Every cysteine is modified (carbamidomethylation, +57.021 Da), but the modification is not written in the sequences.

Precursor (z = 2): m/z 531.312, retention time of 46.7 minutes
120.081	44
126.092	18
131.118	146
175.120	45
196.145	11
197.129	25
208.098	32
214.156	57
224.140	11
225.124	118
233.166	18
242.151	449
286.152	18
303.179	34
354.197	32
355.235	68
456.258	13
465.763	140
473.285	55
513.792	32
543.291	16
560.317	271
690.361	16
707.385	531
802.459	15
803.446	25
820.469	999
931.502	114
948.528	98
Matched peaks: 120.081 immonium F, 126.092 immonium K(ac)-NH3, 175.120 y1, 214.156 a2, 224.140 b2-H2O, 225.124 b2-NH3, 242.151 b2, 286.152 y2-NH3, 303.179 y2, 354.197 y5²⁺, 355.235 b3, 456.258 y3-NH3, 465.763 y7-H2O²⁺, 473.285 y3, 543.291 y4-NH3, 560.317 y4, 690.361 y5-NH3, 707.385 y5, 802.459 y6-H2O, 803.446 y6-NH3, 820.469 y6, 931.502 y7-NH3, 948.528 y7
Peptide: IQLFSK[Acetyl]QR - 0.99
Modified residues: acetylation on K6
Calculated monoisotopic mass: 1060.6029 Da
Matched intensity: 92%
Bond coverage: 7 of 7
Source protein: Clathrin heavy chain (CHC1, P22137)
Protein positions: 184-191
Taxon: Saccharomyces cerevisiae
Precursor neutral mass: 1060.609 Da

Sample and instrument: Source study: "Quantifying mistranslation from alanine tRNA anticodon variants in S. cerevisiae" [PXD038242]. The sample comes from Saccharomyces cerevisiae. Experimental condition: material: cells; medium: medium lacking leucine and uracil. Enzymatic digestion was performed using trypsin. MS/MS on Orbitrap Eclipse, fragmentation by HCD.